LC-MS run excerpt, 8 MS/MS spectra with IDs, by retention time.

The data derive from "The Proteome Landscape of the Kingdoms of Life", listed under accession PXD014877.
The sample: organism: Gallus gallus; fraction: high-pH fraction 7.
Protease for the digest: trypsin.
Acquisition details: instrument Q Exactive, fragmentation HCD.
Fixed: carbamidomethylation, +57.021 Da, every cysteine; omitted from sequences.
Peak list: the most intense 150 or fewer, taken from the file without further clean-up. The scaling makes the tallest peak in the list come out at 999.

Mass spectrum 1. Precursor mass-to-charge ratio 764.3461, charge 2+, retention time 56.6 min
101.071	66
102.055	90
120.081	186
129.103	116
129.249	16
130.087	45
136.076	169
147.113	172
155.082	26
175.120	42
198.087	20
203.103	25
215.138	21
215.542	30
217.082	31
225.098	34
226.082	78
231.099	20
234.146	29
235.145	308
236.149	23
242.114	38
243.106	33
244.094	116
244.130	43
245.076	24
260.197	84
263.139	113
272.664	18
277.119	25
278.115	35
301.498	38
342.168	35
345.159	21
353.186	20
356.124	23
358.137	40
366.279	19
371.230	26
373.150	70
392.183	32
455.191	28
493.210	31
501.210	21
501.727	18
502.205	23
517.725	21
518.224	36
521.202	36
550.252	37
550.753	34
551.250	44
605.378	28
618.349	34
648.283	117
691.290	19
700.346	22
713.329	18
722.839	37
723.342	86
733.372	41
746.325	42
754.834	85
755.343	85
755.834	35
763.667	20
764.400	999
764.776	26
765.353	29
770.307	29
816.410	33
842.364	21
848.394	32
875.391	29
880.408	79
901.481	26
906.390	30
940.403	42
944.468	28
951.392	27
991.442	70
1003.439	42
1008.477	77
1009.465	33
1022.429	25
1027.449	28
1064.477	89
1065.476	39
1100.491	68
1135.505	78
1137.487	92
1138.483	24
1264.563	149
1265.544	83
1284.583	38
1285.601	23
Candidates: {"QNFEQM[+15.9949]DTQEIK at M+1": "firm, 99%"}
What each peak is: Imm-F 120.081; y1 147.113; y1-H2O 129.103; y9 1137.487; Imm-E 102.055; p-H2O^2 754.834; y2 260.197; y7 880.408; b2-NH3 226.082; y8 1008.477; b3-NH3 373.150; y8-NH3 991.442; a1 101.071; y1-NH3 130.087; y6 733.372; y10 1284.583; b2-H2O 225.098; y5 618.349; b2 243.106; y7-CH4SO 816.410; y8-CH4SO 944.468; y3-H2O 371.230; y9 isotope 1138.483; b4-H2O 501.210; y11-NH3^2 691.290

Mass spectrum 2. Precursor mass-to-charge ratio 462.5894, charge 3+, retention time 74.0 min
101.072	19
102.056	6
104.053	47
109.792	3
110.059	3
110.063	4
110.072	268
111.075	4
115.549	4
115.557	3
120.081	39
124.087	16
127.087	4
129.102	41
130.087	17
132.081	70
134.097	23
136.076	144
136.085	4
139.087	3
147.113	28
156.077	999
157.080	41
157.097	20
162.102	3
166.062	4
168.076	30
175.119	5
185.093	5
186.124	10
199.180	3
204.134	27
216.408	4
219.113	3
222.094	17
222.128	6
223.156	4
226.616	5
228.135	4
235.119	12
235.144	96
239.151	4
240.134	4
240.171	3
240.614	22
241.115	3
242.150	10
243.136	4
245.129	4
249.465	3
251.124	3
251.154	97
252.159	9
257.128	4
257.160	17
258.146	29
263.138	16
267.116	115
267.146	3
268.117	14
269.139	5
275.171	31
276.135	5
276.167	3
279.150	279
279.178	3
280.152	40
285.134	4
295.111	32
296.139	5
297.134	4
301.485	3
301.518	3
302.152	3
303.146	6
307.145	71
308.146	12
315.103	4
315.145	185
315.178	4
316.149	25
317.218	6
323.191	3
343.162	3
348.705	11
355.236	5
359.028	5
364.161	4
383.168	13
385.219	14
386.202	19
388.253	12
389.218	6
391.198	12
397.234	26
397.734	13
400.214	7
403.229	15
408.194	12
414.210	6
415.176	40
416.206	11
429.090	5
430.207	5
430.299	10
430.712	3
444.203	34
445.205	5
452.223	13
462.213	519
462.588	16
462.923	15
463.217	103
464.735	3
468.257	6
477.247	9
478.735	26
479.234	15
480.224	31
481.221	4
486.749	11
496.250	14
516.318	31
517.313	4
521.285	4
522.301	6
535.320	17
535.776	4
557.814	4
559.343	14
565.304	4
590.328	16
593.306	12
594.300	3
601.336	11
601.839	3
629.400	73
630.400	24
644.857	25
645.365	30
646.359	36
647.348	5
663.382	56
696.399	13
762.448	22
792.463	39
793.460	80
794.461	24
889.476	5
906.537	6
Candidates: {"PSSAHLPHELLGK": "firm, 98%"}
What each peak is: Imm-H 110.072; y7 793.460; y1-H2O 129.102; b5 480.224; y1 147.113; y2 204.134; b9^2 478.735; y7^2 397.234; y12^2 644.857; y7 isotope 794.461; b5^2 240.614; a2 157.097; y1-NH3 130.087; p^3 462.588; p^3 isotope 462.923; b9^2 isotope 479.234; y5 559.343; y6 696.399; a5 452.223; y7^2 isotope 397.734; b6 593.306; y6^2 348.705; y11^2 601.336; y4 430.299; y2-H2O 186.124; y8 906.537; y9^2 522.301; b8^2 414.210; y3 317.218; Imm-E 102.056; b2 185.093; Imm-H isotope 111.075; y11^2 isotope 601.839; b4 343.162; b5^2 isotope 241.115

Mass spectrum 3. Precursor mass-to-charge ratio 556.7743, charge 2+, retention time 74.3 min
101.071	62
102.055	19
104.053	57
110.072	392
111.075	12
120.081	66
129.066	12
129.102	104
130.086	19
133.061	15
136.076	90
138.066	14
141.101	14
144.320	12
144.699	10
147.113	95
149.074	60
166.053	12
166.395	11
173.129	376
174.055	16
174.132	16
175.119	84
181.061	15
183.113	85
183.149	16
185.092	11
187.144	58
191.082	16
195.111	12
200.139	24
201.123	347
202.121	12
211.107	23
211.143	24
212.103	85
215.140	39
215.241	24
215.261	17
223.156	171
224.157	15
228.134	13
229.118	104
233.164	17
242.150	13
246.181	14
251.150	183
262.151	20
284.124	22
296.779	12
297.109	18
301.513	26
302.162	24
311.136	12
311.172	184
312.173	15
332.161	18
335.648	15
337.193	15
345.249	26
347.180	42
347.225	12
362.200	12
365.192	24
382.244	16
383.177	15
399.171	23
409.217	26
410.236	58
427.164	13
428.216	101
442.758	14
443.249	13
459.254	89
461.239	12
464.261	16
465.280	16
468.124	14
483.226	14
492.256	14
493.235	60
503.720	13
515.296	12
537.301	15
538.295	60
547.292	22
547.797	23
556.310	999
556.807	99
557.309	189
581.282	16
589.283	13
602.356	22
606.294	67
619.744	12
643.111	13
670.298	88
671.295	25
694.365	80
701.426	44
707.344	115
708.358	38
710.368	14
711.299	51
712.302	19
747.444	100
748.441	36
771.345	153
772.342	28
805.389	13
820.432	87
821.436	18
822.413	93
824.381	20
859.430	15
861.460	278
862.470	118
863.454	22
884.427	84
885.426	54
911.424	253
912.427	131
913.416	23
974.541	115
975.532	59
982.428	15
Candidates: {"EVLTNM[+15.9949]FSR": "good, 85%", "EVLTNMYSR": "speculative, 5%"}
Another sequence also explains some of the peaks.
What each peak is (best match): a2 201.123; y6 771.345; y6-CH4SO 707.344; b2 229.118; y5 670.298; y7-CH4SO 820.432; y1 175.119; y7 884.427; Imm-F 120.081; Imm-M 104.053; y7 isotope 885.426; y6 isotope 772.342; y3 409.217; y5 isotope 671.295; b2-H2O 211.107; y2 262.151; a1 102.055; y7-CH4SO isotope 821.436; y8^2 492.256; b4 443.249

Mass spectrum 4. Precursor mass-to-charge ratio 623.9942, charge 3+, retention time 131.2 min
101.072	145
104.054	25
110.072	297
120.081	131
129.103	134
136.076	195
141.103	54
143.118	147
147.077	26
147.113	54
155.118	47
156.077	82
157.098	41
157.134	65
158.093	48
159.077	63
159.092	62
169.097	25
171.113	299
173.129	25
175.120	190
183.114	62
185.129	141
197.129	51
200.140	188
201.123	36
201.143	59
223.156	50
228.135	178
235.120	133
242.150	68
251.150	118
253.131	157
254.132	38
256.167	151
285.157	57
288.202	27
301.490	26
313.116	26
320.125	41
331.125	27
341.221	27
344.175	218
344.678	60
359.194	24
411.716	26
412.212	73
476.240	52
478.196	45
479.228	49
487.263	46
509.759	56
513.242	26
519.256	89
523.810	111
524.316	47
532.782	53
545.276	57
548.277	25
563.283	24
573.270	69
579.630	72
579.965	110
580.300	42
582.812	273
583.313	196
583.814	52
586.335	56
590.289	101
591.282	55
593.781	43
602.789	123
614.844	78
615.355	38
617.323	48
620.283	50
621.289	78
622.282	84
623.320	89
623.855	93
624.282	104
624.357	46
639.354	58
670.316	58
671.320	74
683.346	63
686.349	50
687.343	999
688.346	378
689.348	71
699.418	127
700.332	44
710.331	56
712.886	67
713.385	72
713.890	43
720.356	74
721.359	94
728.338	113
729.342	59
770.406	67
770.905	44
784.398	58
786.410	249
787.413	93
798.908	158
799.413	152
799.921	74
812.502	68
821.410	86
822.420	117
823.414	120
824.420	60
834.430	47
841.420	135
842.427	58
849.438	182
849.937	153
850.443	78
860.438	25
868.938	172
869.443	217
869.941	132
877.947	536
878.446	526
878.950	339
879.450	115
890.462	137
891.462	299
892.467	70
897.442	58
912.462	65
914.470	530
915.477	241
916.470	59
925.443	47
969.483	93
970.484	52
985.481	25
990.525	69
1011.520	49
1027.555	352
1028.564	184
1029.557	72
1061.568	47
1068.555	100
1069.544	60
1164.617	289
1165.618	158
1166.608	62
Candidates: {"IGTGDFIHIQVPASQER at M+2": "firm, 99%"}
What each peak is: y6 687.343; y16^2 877.947; y8 914.470; y16^2 isotope 878.446; y6 isotope 688.346; y9 1027.555; y16^2 2nd isotope 878.950; b2 171.113; Imm-H 110.072; y10 1164.617; y10^2 582.812; y7 786.410; y8 isotope 915.477; y6^2 344.175; y16-NH3^2 869.443; y10^2 isotope 583.313; y1 175.120; internal QV-CO 200.140; y9 isotope 1028.564; y15^2 849.438; internal QV 228.135; y16-H2O^2 868.938; y14^2 798.908; y10 isotope 1165.618; y15^2 isotope 849.937; y14^2 isotope 799.413; a2 143.118; Imm-Q 101.072; b8 841.420; y16-NH3^2 isotope 869.941; Imm-F 120.081; b8-H2O 823.414; internal IH 251.150; y16^2 3rd isotope 879.450; y5 590.289; y7 isotope 787.413; y4 519.256; y15^2 2nd isotope 850.443; y14^2 2nd isotope 799.921; y6-NH3 isotope 671.320; b8-H2O^2 412.212; y12^2 isotope 713.385; y6 2nd isotope 689.348; b6-H2O 573.270; internal IQ 242.150; y13^2 770.406; y12^2 712.886; internal GT 159.077; b8-H2O isotope 824.420; y6^2 isotope 344.678; internal QV-CO isotope 201.143; b8 isotope 842.427; y6-NH3 670.316; y11^2 639.354; y8-NH3 897.442; b6 591.282; internal PA-CO 141.103; b10-H2O^2 532.782; y10^2 2nd isotope 583.814; internal VP 197.129; internal IH-CO 223.156; b7-H2O 686.349; y1-NH3 158.093; p-H2O^3 617.323; y13^2 isotope 770.905; y12^2 2nd isotope 713.890; internal GDF 320.125; internal IQV 341.221; internal GTGD 331.125; internal PA 169.097; a6 563.283

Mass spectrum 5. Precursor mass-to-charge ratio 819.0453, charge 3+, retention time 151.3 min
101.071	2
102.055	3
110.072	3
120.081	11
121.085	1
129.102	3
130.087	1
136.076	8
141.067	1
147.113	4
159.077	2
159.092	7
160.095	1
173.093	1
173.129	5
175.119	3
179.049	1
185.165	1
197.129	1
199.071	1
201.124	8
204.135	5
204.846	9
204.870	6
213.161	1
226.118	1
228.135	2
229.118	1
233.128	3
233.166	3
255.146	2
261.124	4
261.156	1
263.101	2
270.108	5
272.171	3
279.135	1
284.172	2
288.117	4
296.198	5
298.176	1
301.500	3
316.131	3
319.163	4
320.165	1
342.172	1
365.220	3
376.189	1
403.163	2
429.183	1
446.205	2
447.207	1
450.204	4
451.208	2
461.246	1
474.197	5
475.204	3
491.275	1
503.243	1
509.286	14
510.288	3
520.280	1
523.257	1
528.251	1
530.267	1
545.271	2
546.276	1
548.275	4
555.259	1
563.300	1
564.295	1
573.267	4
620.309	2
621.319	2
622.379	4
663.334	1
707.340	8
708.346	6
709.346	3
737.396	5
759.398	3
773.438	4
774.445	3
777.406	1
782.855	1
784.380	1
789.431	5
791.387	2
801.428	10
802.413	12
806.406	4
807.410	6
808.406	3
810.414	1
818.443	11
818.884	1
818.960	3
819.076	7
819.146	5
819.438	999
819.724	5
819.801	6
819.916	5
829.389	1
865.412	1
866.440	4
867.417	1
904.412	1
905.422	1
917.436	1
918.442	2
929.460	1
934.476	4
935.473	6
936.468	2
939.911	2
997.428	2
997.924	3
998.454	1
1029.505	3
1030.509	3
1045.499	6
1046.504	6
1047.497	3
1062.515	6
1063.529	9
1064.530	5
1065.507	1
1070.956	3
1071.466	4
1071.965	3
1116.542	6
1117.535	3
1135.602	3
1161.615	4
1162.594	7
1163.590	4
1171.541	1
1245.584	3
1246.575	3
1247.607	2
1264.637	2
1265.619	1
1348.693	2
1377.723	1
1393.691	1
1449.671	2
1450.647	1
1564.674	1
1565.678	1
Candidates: {"LSIFDANEDGFESYEDLPQHK at M+1": "firm, 99%"}
What each peak is: y4 509.286; Imm-F 120.081; Imm-Y 136.076; b2 201.124; y9 1116.542; b3-H2O 296.198; a2 173.129; y6 737.396; y1 147.113; y7 866.440; y18^2 isotope 1071.466; Imm-E 102.055; y1-H2O 129.102; y18^2 1070.956; Imm-H 110.072; y8 1029.505; y8 isotope 1030.509; y10 1245.584; y4 isotope 510.288; y17^2 isotope 997.924; y18^2 2nd isotope 1071.965; y4^2 255.146; y17^2 997.428; y12 1449.671; y16^2 939.911; y2 284.172; Imm-Q 101.071; internal IFD 376.189; y1-NH3 130.087; Imm-F isotope 121.085; y13^2 782.855; y4-H2O 491.275

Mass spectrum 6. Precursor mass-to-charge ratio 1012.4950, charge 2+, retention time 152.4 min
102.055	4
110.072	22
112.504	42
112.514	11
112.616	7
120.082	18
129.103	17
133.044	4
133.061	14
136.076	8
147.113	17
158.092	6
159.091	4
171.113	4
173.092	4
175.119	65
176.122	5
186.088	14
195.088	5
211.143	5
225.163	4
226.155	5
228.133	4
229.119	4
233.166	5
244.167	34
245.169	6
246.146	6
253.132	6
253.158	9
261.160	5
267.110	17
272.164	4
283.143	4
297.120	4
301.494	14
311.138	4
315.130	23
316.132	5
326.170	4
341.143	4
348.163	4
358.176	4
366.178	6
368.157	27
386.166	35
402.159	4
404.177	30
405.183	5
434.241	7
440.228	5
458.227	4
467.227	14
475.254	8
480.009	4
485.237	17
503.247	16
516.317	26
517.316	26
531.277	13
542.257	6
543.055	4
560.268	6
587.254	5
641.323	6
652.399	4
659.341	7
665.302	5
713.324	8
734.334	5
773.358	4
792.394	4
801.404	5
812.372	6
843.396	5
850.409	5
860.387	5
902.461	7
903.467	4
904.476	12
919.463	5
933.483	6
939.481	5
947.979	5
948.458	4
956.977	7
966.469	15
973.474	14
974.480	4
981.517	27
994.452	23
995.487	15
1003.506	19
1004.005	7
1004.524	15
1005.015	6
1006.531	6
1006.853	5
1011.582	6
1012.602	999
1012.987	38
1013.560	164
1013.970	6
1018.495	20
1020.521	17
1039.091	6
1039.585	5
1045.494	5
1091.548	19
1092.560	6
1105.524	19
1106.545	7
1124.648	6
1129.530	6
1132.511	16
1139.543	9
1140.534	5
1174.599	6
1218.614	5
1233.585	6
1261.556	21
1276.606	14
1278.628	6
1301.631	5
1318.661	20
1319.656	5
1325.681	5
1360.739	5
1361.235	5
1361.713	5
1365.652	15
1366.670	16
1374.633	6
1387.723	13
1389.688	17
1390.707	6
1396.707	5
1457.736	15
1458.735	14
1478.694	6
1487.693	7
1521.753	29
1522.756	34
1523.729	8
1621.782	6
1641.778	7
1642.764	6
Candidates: {"SGSTAVGVM[+15.9949]ISPEHVYFIN": "good, 90%"}
What each peak is: b5-H2O 386.166; y13 isotope 1522.756; b5 404.177; y13 1521.753; b4-H2O 315.130; Imm-H 110.072; y8 1018.495; p-H2O^2 1003.506; y9 1105.524; Imm-F 120.082; b6-H2O 485.237; b6 503.247; y13-CH4SO 1457.736; y11 1365.652; y13-CH4SO isotope 1458.735; y1 133.061; a6 475.254; Imm-Y 136.076; p-H2O^2 isotope 1004.005; b8 659.341; y2 246.146; internal EHV 366.178; b7 560.268; b7-H2O 542.257; b8-H2O 641.323; b5 isotope 405.183; b10 919.463; b4-H2O isotope 316.132; y10 1218.614; internal PEHVYF 773.358; y6 792.394; y2-NH3 229.119; Imm-E 102.055; y2-H2O 228.133

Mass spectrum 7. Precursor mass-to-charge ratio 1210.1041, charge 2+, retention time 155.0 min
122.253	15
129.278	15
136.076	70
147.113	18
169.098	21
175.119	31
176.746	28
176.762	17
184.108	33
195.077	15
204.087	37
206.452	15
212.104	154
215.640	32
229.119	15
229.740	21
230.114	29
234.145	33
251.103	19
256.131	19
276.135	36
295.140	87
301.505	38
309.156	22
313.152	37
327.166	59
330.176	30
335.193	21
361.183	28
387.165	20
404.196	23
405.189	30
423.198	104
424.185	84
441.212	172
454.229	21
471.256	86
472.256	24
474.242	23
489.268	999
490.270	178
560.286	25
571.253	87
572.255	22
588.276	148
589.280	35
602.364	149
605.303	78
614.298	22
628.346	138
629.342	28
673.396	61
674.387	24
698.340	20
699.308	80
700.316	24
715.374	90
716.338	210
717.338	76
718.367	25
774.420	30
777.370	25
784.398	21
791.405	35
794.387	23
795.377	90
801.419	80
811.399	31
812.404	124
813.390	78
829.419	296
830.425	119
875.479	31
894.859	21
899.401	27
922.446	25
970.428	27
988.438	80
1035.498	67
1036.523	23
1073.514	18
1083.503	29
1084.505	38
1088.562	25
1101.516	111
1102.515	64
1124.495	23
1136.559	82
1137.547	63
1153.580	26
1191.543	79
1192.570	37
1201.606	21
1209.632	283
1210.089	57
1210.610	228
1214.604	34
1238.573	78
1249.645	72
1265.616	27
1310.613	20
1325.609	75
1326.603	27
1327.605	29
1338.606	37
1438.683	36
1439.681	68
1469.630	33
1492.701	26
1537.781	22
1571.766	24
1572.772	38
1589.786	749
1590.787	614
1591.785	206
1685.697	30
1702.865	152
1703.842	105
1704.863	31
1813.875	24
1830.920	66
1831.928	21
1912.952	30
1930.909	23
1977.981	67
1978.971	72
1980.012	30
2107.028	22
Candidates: {"NPTQFQLPNELTCTTALPGTSK at M+1": "firm, 99%"}
What each peak is: y5 489.268; y15 1589.786; y15 isotope 1590.787; b7 829.419; b6 716.338; y15 2nd isotope 1591.785; y5 isotope 490.270; b4 441.212; b2 212.104; y16 1702.865; b5 588.276; b7-NH3 812.404; b7 isotope 830.425; b4-H2O 423.198; internal PTQFQL 715.374; b3-H2O 295.140; b5-NH3 571.253; y5-H2O 471.256; b4-NH3 424.185; y11 1136.559; b6-NH3 699.308; a7 801.419; b6 isotope 717.338; y18 isotope 1978.971; y12 1249.645; y10 1035.498; y18 1977.981; y17 1830.920; y7 673.396; internal PTQ 327.166; y15-NH3 1572.772; b3 313.152; internal QF 276.135; b5 isotope 589.280; y2 234.145; a2 184.108; b7-H2O 811.399; y9 875.479; y8 774.420; internal TQ 230.114; b11-NH3 1265.616; a5 560.286; b6-NH3 isotope 700.316; y5-H2O isotope 472.256; y17-NH3 1813.875; y15-H2O 1571.766; internal PTQ-H2O 309.156; b5-NH3 isotope 572.255; y17 isotope 1831.928; internal LPNE 454.229; y3 335.193; internal PGT 256.131; y1 147.113; b2-NH3 195.077

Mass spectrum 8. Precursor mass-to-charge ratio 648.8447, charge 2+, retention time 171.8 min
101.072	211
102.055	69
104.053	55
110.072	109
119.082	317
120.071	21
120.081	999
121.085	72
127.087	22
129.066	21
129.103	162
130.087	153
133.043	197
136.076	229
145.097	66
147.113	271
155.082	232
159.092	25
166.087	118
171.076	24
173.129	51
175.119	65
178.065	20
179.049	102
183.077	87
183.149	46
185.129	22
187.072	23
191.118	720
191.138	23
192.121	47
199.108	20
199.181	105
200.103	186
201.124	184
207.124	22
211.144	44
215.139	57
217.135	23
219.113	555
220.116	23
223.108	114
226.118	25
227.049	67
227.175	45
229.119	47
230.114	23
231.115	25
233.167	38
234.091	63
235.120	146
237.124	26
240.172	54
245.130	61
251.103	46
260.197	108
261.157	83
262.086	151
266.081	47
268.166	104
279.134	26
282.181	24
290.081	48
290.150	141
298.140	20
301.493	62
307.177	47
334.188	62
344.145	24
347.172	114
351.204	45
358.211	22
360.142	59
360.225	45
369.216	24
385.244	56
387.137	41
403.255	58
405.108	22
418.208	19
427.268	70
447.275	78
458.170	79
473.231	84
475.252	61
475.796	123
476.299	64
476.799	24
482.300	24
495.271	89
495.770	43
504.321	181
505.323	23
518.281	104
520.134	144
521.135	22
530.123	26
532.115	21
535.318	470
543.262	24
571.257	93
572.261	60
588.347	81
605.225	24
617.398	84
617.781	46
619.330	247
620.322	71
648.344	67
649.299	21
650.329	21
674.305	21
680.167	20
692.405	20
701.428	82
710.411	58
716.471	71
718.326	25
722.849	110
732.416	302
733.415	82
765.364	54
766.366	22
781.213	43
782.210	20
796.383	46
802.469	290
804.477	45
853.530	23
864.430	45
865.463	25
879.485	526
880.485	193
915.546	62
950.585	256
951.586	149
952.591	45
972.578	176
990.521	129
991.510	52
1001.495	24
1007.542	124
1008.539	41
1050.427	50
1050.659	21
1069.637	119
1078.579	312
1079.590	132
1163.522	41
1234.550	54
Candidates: {"AFAQFLTDE[+14.0157]IK": "good, 90%"}
What each peak is: Imm-F 120.081; a2 191.118; b2 219.113; y7 879.485; y9 1078.579; y6 732.416; y1 147.113; y5 619.330; Imm-Q 101.072; y7 isotope 880.485; y1-H2O 129.103; y1-NH3 130.087; b3 290.150; y9 isotope 1079.590; y8-NH3 990.521; y8 1007.542; internal FAQ 347.172; y2 260.197; y4 518.281; y8-H2O^2 495.271; y6 isotope 733.415; Imm-F isotope 121.085; internal TDE[+14.0157] 360.142; y3 403.255; y3-H2O 385.244; a2 isotope 192.121; y8-H2O^2 isotope 495.770; y8 isotope 1008.539; b2 isotope 220.116; b4 418.208